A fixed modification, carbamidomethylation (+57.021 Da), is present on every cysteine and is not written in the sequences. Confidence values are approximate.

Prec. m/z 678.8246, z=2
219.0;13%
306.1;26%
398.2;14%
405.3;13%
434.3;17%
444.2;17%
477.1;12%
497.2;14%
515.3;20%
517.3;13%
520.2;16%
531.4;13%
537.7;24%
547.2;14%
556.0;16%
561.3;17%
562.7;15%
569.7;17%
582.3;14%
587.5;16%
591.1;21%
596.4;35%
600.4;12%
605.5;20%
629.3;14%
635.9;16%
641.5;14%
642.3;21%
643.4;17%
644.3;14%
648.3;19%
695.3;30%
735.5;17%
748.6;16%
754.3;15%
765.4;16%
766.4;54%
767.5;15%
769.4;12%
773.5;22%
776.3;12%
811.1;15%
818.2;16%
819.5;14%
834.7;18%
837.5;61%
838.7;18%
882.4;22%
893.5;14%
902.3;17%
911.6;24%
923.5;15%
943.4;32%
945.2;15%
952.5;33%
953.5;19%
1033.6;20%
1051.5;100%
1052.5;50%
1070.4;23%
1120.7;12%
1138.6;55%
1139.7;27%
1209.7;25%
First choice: ASKFGGFAADVSAE
ID confidence: high
Modifications: none; Explained intensity: 45%; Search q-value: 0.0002; Protein match: Chromatin structure-remodeling complex subunit sfh1 (sfh1, Q9USM3); Position in protein: 320-333; Precursor neutral mass: 1355.635 Da; Stretches of unproven order: A1-K3, G5-F7
Peaks accounted for: 219.0 y2; 306.1 y3; 405.3 y4; 520.2 y5; 923.5 y10; 1070.4 y11; 434.3 b4; 695.3 b7; 766.4 b8; 837.5 b9; 952.5 b10; 1051.5 b11; 1138.6 b12; 1209.7 b13; 819.5 b9-H2O; 767.5 b8 M+1; 838.7 b9 M+1; 953.5 b10 M+1; 1052.5 b11 M+1; 1139.7 b12 M+1

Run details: The sample is from Schizosaccharomyces pombe OY26. Sample details: strain: oy26; material: whole cell lysate; extract: in-gel digest with GluC. The peptides come from proteins digested with Glu-C. Which instrument and fragmentation? LTQ Orbitrap Elite and CID. Fragment m/z values are accurate only to about 0.5.